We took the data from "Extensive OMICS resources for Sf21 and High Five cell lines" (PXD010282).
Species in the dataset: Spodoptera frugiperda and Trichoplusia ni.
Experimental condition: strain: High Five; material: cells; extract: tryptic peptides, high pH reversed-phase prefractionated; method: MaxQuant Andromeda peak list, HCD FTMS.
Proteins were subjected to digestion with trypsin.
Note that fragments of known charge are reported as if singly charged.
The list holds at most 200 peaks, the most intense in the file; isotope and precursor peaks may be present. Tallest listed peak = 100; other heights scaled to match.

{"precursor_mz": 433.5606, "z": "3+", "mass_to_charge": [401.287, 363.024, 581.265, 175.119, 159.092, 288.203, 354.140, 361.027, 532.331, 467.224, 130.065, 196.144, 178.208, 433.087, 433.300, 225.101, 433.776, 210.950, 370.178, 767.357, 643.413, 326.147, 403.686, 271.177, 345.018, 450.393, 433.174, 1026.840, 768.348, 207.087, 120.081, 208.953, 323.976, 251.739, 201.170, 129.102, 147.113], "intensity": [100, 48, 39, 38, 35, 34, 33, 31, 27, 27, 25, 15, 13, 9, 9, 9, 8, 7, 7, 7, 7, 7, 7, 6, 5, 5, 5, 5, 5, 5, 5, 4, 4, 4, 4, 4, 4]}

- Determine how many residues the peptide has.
  Residues: 10.

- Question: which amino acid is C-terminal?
  R = arginine.

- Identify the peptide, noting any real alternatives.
  [Acetyl]-SSHLNWMIIR
Est. probability: 0.99

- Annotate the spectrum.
  401.287 [y3], 581.265 [b5], 175.119 [y1], 159.092 [imm W], 288.203 [y2], 354.140 [b3], 532.331 [y4], 467.224 [b4], 326.147 [a3], 271.177 [y2-NH3]